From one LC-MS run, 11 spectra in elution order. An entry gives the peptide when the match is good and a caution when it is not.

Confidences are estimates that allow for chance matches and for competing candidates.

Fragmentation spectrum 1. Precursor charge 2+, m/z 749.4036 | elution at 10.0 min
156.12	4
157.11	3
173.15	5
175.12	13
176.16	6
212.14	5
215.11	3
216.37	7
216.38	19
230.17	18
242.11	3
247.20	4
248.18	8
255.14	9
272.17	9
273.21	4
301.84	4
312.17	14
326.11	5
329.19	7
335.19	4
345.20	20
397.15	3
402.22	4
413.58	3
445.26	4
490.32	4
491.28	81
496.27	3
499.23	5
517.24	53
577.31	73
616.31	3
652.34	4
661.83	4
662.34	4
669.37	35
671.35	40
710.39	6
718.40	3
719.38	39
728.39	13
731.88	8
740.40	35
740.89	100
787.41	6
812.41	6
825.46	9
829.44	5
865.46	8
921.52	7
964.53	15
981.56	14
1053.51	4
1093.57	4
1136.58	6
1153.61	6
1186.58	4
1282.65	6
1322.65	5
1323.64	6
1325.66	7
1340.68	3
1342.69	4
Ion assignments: y1 +R (175.12), y2 +P (272.17), y3 +G (329.19), y7 (669.37), y7++ (335.19), y10 +VGR (981.56), y10++ (491.28), y12 +GD (1153.61), y12++ (577.31), b1 +(+229.16)-D (345.20), b2 +G (402.22), b3 +D (517.24), b4 +V (616.31), b6 +GR (829.44), b12++ (662.34), y1-H2O (157.11), y2-NH3 (255.14), y3-NH3 (312.17), y7-NH3 (652.34), y9-NH3 (865.46), y10-NH3 (964.53), y12-NH3 (1136.58), b3-H2O (499.23), b6-NH3 (812.41), b9-NH3 (1053.51), precursor-H2O++ (740.40), precursor-NH3++ (740.89), internal P(+15.99)GA (242.11), intact tag (230.17)
Peptide candidates:
#1 (+229.16)-DGDVGRP(+15.99)GAVGPR [70%]
#2 none of these [30%]
Precursor neutral mass: 1496.793 Da

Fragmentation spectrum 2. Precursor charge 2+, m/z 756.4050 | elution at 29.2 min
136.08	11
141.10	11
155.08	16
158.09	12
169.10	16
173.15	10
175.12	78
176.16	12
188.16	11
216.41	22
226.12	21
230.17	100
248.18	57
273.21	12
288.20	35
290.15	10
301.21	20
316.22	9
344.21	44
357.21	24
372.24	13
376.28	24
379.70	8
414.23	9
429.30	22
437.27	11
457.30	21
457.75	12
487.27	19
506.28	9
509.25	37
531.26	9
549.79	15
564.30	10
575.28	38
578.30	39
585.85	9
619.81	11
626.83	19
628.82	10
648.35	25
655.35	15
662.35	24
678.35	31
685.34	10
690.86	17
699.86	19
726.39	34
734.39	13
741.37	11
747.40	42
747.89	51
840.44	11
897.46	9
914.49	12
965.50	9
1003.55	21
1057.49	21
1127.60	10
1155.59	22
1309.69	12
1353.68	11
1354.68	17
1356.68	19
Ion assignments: y4 (357.21), y5 +G (414.23), y8 +GPS (655.35), b7 (914.49), b7++ (457.75), b8++ +P (506.28), b9++ +S (549.79), b10 +G (1155.59), b10++ (578.30), b11++ +P (626.83), b12++ +A (662.35), b13++ +G (690.86), b5-NH3 (741.37), b6-NH3 (840.44), b7-NH3 (897.46), a10 (1127.60), precursor-H2O++ (747.40), precursor-NH3++ (747.89), internal GPA (226.12), intact tag (230.17)
Peptide candidates:
#1 (+229.16)-GERGEVGPSGPAGL [99%]
PTMs: a TMT 6/10/11-plex tag on the N-terminus | Elemental formula: C61[13C]4H107N18[15N]O22 | Precursor neutral mass: 1510.795 Da | Residues the ladder does not order: G1-V6

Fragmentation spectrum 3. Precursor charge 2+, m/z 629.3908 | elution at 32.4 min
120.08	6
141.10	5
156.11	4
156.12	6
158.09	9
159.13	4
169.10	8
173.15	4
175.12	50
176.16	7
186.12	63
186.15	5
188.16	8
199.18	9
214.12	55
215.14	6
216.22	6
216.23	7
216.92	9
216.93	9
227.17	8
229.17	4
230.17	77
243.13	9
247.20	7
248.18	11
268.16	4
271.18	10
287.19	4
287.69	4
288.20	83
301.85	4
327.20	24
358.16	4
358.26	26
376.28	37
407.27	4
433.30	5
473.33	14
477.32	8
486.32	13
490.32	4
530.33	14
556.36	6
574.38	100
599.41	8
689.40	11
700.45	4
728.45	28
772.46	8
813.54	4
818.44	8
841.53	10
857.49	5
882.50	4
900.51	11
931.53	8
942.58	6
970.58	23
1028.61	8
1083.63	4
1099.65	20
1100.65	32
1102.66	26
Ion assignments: y1 +R (175.12), y2 +I (288.20), y4 +IE (530.33), y6 +LE (772.46), y7 +Q (900.51), b2 +K(+229.16)Q (486.32), b3 +L (599.41), b4 +E (728.45), b5 +I (841.53), b6 +E (970.58), y1-NH3 (158.09), y2-NH3 (271.18), y7-H2O (882.50), a4 (700.45), a5 (813.54), a6 (942.58), intact tag (230.17)
Peptide candidates:
#1 K(+229.16)QLEIEIR [80%]
#2 (+229.16)-KQLEIEIR [10%]
The site of the modification is ambiguous.
Precursor neutral mass: 1256.767 Da

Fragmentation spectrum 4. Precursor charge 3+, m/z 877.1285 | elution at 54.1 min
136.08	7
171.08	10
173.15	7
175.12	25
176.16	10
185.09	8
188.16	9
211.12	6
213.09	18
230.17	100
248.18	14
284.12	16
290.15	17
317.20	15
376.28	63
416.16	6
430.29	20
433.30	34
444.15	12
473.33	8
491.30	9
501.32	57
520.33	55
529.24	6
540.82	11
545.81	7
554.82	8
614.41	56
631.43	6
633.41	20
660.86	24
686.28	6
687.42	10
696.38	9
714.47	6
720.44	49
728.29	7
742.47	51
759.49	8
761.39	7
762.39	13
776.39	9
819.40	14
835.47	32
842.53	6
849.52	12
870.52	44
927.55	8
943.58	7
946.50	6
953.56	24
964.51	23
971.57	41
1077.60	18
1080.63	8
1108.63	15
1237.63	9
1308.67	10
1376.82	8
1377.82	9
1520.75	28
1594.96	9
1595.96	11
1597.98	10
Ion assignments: y1 +K(+229.16) (376.28), y2 +G (433.30), y3 +S (520.33), y4 +L (633.41), y5 +S (720.44), y6 +D (835.47), y7 +E (964.51), y8 +L (1077.60), y9 +C(+57.02) (1237.63), y10 +A (1308.67), y12 +PD (1520.75), b1 +(+229.16)-S (317.20), b2 +L (430.29), b3 +A (501.32), b4 +L (614.41), b5 +Q (742.47), b6 +Q (870.52), b7 +T (971.57), b8 +H (1108.63), b8++ (554.82), b10++ +PD (660.86), b11++ +A (696.38), b12++ +C(+57.02) (776.39), y7-H2O (946.50), b7-H2O (953.56), b8-H2O++ (545.81), a3 (473.33), a5 (714.47), a6 (842.53), a7 (943.58), a8 (1080.63), internal PD-CO (185.09), internal PD (213.09), internal PDA (284.12), internal PDAC(+57.02) (444.15), internal PDAC(+57.02)LE (686.28), intact tag (230.17)
Peptide candidates:
#1 (+229.16)-SLALQQTHPDAC(+57.02)LEDSLSGK(+229.16) via the M+1 peak [99%]
PTMs: a TMT 6/10/11-plex tag on the N-terminus, carbamidomethylation on C12 and a TMT 6/10/11-plex tag on K20 | Elemental formula: C106[13C]8H188N28[15N]2O38S | Precursor neutral mass: 2628.364 Da (M+1 peak) | Residues the ladder does not order: P9-D10

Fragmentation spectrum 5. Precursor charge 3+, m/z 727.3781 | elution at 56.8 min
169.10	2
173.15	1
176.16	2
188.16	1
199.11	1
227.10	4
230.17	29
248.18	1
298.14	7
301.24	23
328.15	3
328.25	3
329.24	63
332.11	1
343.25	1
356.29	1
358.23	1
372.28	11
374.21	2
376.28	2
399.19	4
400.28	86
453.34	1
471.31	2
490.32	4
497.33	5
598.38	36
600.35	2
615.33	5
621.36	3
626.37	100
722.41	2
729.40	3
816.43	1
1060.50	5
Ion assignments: y1 +K(+229.16) (376.28), y2 +N (490.32), y3 +M (621.36), y4 +T (722.41), b1 +(+229.16)-Q (358.23), b2 +I (471.31), b3 +E (600.35), b4 +E (729.40), b5 +S (816.43), b7 +ED (1060.50), intact tag (230.17)
Peptide candidates:
#1 (+229.16)-QIEESEDVAN(+0.98)LTMNK(+229.16) [80%]
#2 none of these [20%]
Precursor neutral mass: 2179.112 Da

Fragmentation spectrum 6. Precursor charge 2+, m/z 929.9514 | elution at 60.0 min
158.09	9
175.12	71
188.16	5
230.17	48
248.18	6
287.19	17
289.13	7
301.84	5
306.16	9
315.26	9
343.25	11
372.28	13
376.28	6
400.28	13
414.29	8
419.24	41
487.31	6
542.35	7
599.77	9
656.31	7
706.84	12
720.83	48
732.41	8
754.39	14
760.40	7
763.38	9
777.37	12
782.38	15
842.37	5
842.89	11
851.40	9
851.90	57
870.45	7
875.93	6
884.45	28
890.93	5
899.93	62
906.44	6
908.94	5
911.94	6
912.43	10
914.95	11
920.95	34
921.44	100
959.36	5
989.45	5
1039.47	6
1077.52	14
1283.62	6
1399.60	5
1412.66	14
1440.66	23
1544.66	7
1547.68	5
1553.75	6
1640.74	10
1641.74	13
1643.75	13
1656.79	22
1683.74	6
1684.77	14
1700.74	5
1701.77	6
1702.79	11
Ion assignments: y1 +R (175.12), y2 +M (306.16), y3 +L (419.24), y6 +AIE (732.41), y9 +ANC(+57.02) (1077.52), b1 +(+229.16)-G (287.19), b2 +L (400.28), b3 +S (487.31), b6 +GSE(+21.98) (782.38), b12 (1440.66), b13 +L (1553.75), b14 +M (1684.77), y1-NH3 (158.09), y2-NH3 (289.13), y8-NH3 (989.45), a2 (372.28), a6 (754.39), a12 (1412.66), a14 (1656.79), precursor-H2O++ (920.95), precursor-NH3++ (921.44), intact tag (230.17)
Peptide candidates:
#1 (+229.16)-GLSGSEANC(+57.02)AIELMR + a sodium ion in place of a proton (+21.982 Da) (site open) [90%]
Precursor neutral mass: 1857.888 Da

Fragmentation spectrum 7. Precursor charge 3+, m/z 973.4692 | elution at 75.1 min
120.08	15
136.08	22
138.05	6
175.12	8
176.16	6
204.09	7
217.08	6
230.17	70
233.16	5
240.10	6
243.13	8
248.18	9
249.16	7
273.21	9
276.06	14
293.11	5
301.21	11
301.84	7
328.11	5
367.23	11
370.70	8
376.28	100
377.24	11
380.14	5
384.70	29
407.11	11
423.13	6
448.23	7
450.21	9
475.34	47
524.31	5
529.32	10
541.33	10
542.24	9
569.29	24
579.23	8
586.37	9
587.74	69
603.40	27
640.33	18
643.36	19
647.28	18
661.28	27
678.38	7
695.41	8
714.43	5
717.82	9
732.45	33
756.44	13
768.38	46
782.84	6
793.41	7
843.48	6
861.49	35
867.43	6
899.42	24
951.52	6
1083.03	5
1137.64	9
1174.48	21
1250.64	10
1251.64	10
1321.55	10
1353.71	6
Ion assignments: y1 +K(+229.16) (376.28), y2 +V (475.34), y3 +Q (603.40), y4 +E (732.45), y5 +E (861.49), y7 +YL (1137.64), y9 +SE (1353.71), b1 +(+229.16)-H (367.23), b3 +SD (569.29), b4 +A (640.33), b5 +Q (768.38), b5++ (384.70), b6 +M (899.42), b6++ (450.21), b8 +C(+57.02)D (1174.48), b8++ (587.74), b9 +F (1321.55), b9++ (661.28), b10++ +L (717.82), y3-NH3 (586.37), y4-H2O (714.43), y5-H2O (843.48), b8-NH3++ (579.23), internal ES (217.08), internal LE (243.13), internal C(+57.02)D (276.06), internal EY (293.11), internal SEY (380.14), internal MC(+57.02)D (407.11), internal C(+57.02)DF (423.13), immonium F (120.08), immonium Y (136.08), intact tag (230.17)
Peptide candidates:
#1 (+229.16)-HSDAQMC(+57.02)DFLESEYLEEQVK(+229.16) via the M+2 peak [99%]
PTMs: a TMT 6/10/11-plex tag on the N-terminus, carbamidomethylation on C7 and a TMT 6/10/11-plex tag on K20 | Elemental formula: C120[13C]8H196N28[15N]2O43S2 | Precursor neutral mass: 2917.386 Da (M+2 peak) | Residues the ladder does not order: S2-D3, C7-D8, S12-E13, Y14-L15

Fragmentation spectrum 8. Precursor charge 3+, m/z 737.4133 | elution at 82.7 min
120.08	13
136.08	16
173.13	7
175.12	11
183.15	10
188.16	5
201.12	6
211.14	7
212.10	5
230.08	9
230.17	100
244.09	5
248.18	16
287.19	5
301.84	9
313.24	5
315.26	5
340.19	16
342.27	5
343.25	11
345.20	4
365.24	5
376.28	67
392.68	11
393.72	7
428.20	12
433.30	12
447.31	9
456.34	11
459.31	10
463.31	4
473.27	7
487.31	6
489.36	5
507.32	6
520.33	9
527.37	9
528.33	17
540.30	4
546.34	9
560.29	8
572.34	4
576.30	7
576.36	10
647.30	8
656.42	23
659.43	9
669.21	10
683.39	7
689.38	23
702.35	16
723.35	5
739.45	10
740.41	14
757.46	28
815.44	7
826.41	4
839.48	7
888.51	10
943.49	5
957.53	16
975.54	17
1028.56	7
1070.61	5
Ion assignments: y1 +K(+229.16) (376.28), y2 +G (433.30), y3 +S (520.33), y4 +Y (683.39), y5 +G (740.41), y6 +V (839.48), b3 +(+229.16)-MSQ (576.30), b4 +L (689.38), b7 +PLE (1028.56), internal PLE (340.19), immonium Y (136.08), intact tag (230.17)
Peptide candidates:
#1 (+229.16)-MSQLPLEVGSVVGYSGK(+229.16) via the M+1 peak [99%]
PTMs: a TMT 6/10/11-plex tag on the N-terminus and a TMT 6/10/11-plex tag on K17 | Elemental formula: C93[13C]8H167N21[15N]2O29S | Precursor neutral mass: 2209.218 Da (M+1 peak) | Residues the ladder does not order: M1-Q3, P5-E7, V8-V11

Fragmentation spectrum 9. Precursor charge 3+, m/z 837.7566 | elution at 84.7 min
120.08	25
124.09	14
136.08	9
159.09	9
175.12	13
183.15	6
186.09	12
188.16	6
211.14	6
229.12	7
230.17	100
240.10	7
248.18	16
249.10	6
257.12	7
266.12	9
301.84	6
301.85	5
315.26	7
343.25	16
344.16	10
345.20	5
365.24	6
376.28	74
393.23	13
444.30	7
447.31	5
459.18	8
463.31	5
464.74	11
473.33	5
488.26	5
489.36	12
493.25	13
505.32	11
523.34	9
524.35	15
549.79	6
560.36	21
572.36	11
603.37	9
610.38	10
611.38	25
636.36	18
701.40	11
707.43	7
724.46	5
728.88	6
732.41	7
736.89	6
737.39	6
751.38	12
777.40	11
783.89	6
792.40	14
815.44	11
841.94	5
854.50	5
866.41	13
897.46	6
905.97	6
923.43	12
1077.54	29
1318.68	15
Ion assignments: y1 +K(+229.16) (376.28), y2 +S (463.31), y3 +P (560.36), y4 +F (707.43), y5 +F (854.50), b1 +(+229.16)-D (345.20), b6 (923.43), immonium F (120.08), intact tag (230.17)
Peptide candidates:
#1 (+229.16)-DFDTSQFETEQVFFPSK(+229.16) via the M+1 peak [90%]
PTMs: a TMT 6/10/11-plex tag on the N-terminus and a TMT 6/10/11-plex tag on K17 | Elemental formula: C110[13C]8H170N22[15N]2O36 | Precursor neutral mass: 2510.248 Da (M+1 peak) | Residues the ladder does not order: F2-Q6, F7-V12

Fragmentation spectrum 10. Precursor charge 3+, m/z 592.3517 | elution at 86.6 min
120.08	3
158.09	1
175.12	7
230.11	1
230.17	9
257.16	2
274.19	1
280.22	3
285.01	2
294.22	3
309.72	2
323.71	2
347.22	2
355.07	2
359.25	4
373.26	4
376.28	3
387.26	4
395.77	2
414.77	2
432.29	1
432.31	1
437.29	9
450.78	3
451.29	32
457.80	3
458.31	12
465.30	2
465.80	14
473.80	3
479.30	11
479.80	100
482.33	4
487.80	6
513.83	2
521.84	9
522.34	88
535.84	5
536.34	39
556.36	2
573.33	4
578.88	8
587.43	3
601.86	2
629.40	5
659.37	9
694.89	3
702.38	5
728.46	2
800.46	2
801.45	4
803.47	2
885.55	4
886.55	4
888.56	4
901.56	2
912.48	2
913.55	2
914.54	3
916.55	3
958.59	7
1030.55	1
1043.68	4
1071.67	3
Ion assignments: y1 +R (175.12), y2 +V (274.19), y4 +AL (458.31), y5 +D (573.33), y6 +E (702.38), y7 +V (801.45), y9 +TQ (1030.55), b3++ +(+229.16)-RLF (323.71), b6++ +VTQ (487.80), b8++ +VE (601.86), b9++ +D (659.37), b10++ +A (694.89), y1-NH3 (158.09), y2-NH3 (257.16), y8-NH3 (912.48), b2-NH3 (482.33), b3-NH3 (629.40), b4-NH3 (728.46), b5-H2O++ (414.77), immonium F (120.08), intact tag (230.17)
Peptide candidates:
#1 (+229.16)-RLFVTQVEDALVR [99%]
PTMs: a TMT 6/10/11-plex tag on the N-terminus | Elemental formula: C77[13C]4H136N21[15N]O22 | Precursor neutral mass: 1774.033 Da | Residues the ladder does not order: R1-F3, T5-Q6

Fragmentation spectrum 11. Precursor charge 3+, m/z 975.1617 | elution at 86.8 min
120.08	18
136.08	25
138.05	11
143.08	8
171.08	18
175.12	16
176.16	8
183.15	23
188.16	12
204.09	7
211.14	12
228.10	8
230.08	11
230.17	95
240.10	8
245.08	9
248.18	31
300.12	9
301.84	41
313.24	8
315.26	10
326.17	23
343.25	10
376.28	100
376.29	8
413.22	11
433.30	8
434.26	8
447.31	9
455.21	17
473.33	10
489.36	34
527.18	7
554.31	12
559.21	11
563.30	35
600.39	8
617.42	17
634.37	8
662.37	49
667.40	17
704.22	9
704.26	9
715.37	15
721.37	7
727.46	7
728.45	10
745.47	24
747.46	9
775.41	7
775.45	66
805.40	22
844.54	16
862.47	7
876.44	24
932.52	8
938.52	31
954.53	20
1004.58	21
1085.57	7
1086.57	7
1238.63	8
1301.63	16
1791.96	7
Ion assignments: y1 +K(+229.16) (376.28), y2 +L (489.36), y3 +Q (617.42), y4 +Q (745.47), y5 +V (844.54), y6 +C(+57.02) (1004.58), b2 +(+229.16)-GF (434.26), b3 +E (563.30), b4 +V (662.37), b5 +I (775.45), b6 +Y (938.52), b9 +M(+15.99)TD (1301.63), y3-NH3 (600.39), y4-H2O (727.46), y4-NH3 (728.45), a4 (634.37), a5 (747.46), internal PI-CO (183.15), internal PI (211.14), internal DE (245.08), internal DPI (326.17), internal PIDE (455.21), internal YM(+15.99)TD (527.18), immonium F (120.08), immonium Y (136.08), intact tag (230.17)
Peptide candidates:
#1 (+229.16)-GFEVIYM(+15.99)TDPIDEYC(+57.02)VQQLK(+229.16) via the M+1 peak [99%]
PTMs: a TMT 6/10/11-plex tag on the N-terminus, oxidation on M7, carbamidomethylation on C15 and a TMT 6/10/11-plex tag on K20 | Elemental formula: C126[13C]8H206N26[15N]2O40S2 | Precursor neutral mass: 2922.463 Da (M+1 peak) | Residues the ladder does not order: G1-F2, M7-D9, P10-Y14

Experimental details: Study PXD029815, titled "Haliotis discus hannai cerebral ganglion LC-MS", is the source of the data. Species of origin: Haliotis discus hannai. Proteolysis: trypsin. MS instrument: LTQ FT | fragmentation: HCD.